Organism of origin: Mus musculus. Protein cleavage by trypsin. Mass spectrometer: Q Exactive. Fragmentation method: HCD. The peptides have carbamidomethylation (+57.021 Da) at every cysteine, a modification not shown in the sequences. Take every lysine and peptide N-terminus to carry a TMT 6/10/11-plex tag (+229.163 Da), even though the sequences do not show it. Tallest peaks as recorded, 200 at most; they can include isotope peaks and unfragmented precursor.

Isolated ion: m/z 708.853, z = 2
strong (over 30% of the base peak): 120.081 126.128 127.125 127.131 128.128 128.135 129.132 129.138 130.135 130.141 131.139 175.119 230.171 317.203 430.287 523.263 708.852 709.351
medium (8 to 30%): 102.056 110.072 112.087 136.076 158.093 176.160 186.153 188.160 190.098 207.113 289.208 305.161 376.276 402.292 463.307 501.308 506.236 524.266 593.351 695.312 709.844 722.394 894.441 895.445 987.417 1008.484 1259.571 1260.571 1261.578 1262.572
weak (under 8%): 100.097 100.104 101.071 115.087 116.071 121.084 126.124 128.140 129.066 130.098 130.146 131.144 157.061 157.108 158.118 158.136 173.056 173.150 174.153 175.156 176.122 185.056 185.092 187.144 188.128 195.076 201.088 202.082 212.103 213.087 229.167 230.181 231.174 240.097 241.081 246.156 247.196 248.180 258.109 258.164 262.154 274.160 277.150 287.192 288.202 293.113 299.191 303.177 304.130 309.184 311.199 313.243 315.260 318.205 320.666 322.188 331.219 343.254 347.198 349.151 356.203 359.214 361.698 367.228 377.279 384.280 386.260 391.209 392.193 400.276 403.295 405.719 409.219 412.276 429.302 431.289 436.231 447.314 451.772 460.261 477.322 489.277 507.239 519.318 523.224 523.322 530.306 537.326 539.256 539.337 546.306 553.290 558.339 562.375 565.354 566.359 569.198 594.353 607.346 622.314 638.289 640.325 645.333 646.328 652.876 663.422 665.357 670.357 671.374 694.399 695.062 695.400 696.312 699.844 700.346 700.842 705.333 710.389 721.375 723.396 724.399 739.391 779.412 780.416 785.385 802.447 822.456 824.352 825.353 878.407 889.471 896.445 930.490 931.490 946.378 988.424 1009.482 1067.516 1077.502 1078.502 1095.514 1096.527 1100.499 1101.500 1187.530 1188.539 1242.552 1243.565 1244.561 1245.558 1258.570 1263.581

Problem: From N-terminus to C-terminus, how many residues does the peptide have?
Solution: 10 residues long.

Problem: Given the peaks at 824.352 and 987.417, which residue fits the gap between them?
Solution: Taking the difference yields 163.065, in agreement with tyrosine (Y), residue mass 163.063.

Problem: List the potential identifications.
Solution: SIYEGDNSFR, probability 0.99

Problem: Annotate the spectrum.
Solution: 230.171 = whole tag | 129.132 = reporter ion | 130.135 = reporter ion | 128.128 = reporter ion | 129.138 = reporter ion | 523.263 = y4 | 175.119 = y1 | 128.135 = reporter ion | 130.141 = reporter ion | 127.131 = reporter ion | 127.125 = reporter ion | 126.128 = reporter ion | 317.203 = b1 | 708.852 = p++ | 131.139 = reporter ion | 709.351 = p++ iso1 | 430.287 = b2 | 120.081 = Imm-F | 894.441 = b6 | 593.351 = b3 | 158.093 = y1-NH3 | 402.292 = a2 | 136.076 = Imm-Y | 524.266 = y4 iso1 | 722.394 = b4 | 289.208 = a1 | 506.236 = y4-NH3 | 695.312 = y6 | 895.445 = b6 iso1 | 112.087 = Imm-R-NH3 | 305.161 = y2-NH3 | 102.056 = Imm-E | 987.417 = y8 | 1008.484 = b7 | 322.188 = y2 | 723.396 = b4 iso1 | 231.174 = whole tag iso1 | 696.312 = y6 iso1 | 507.239 = y4-NH3 iso1 | 412.276 = b2-H2O | 565.354 = a3 | 694.399 = a4 | 988.424 = y8 iso1 | 594.353 = b3 iso1 | 779.412 = b5 | 431.289 = b2 iso1 | 409.219 = y3 | 699.844 = p-H2O++ | 700.346 = p-H2O++ iso1 | 176.122 = y1 iso1 | 1009.482 = b7 iso1 | 695.400 = a4 iso1 | 293.113 = int. YE | 202.082 = int. NS | 1077.502 = b8-H2O | 1100.499 = y9 | 1095.514 = b8 | 157.108 = y1-H2O | 318.205 = b1 iso1 | 392.193 = y3-NH3 | 1101.500 = y9 iso1 | 121.084 = Imm-F iso1 | 403.295 = a2 iso1 | 1067.516 = a8 | 349.151 = int. NSF | 131.144 = reporter ion | 896.445 = b6 iso2 | 173.056 = int. GD | 780.416 = b5 iso1 | 824.352 = y7 | 724.399 = b4 iso2 | 566.359 = a3 iso1 | 128.140 = reporter ion | 130.146 = reporter ion | 1078.502 = b8-H2O iso1 | 391.209 = y3-H2O | 126.124 = reporter ion | 638.289 = y5 | 700.842 = p-H2O++ iso2

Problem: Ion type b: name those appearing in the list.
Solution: b1, b2, b3, b4, b5, b6, b7 and b8.